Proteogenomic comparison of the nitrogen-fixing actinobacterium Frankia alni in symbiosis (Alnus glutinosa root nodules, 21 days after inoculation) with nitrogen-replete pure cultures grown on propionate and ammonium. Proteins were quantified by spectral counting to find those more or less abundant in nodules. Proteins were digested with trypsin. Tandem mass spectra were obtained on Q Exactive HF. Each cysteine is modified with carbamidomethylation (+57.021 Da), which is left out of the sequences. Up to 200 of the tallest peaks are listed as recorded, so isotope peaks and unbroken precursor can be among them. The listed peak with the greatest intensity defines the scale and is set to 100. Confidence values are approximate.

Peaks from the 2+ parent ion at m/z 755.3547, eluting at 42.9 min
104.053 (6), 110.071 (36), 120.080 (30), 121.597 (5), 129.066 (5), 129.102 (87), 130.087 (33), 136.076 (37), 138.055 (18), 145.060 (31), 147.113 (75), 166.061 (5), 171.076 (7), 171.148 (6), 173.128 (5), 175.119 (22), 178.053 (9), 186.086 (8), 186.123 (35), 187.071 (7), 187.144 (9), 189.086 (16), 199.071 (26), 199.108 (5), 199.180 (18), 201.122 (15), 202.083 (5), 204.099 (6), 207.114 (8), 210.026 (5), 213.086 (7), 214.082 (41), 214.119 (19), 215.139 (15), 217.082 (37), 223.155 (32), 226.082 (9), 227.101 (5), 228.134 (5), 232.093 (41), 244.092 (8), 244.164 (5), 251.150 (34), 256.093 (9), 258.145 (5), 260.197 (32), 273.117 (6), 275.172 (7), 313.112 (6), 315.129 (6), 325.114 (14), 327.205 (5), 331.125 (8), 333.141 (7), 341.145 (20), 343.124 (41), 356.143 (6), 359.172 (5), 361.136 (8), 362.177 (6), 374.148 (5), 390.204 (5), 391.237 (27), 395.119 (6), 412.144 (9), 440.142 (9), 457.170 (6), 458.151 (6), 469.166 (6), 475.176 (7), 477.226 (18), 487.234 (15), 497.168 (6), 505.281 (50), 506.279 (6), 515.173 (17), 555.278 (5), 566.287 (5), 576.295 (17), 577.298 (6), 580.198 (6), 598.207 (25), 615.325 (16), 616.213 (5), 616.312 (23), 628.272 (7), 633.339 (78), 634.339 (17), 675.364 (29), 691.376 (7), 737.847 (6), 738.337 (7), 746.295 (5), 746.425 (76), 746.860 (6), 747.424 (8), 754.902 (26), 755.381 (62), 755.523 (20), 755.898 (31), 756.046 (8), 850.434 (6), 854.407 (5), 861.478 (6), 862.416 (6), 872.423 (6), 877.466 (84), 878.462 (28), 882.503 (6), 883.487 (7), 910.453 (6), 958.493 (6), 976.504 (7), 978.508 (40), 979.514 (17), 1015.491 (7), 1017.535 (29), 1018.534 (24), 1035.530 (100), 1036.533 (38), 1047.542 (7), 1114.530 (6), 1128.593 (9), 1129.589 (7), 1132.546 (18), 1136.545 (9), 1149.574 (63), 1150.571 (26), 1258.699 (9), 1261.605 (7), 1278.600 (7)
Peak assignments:
| m/z | ion |
|---|---|
| 147.113 | y1 |
| 260.197 | y2 |
| 391.237 | y3 |
| 505.281 | y4 |
| 633.339 | y5 |
| 746.425 | y6 |
| 877.466 | y7 |
| 978.508 | y8 |
| 1035.530 | y9 |
| 1149.574 | y10 |
| 145.060 | b2 |
| 232.093 | b3 |
| 361.136 | b4 |
| 475.176 | b5 |
| 129.102 | y1-H2O |
| 130.087 | y1-NH3 |
| 616.312 | y5-NH3 |
| 1132.546 | y10-NH3 |
| 566.287 | y10-H2O^2 |
| 1261.605 | y11-NH3 |
| 214.082 | b3-H2O |
| 343.124 | b4-H2O |
| 457.170 | b5-H2O |
| 458.151 | b5-NH3 |
| 515.173 | b6-NH3 |
| 616.213 | b7-NH3 |
| 204.099 | a3 |
| 333.141 | a4 |
| 189.086 | int. SE-CO |
| 199.071 | int. SE-H2O |
| 217.082 | int. SE |
| 226.082 | int. EN-H2O |
| 244.092 | int. EN |
| 273.117 | int. NGT |
| 313.112 | int. SEN-H2O |
| 331.125 | int. SEN |
| 359.172 | int. NMI |
| 374.148 | int. QNM |
| 487.234 | int. MIQN |
| 104.053 | M immonium |
| 634.339 | y5 13C |
| 747.424 | y6 13C |
| 878.462 | y7 13C |
| 979.514 | y8 13C |
| 1036.533 | y9 13C |
| 1150.571 | y10 13C |
Top hit: SGSENGTMIQNMIK
Estimated confidence: high, 99%
Not ruled out: none in contention
Mods: none; Backbone bonds with an ion: 12 of 13; Measured neutral mass: 1508.695 Da; Residues the ladder does not order: S1-G2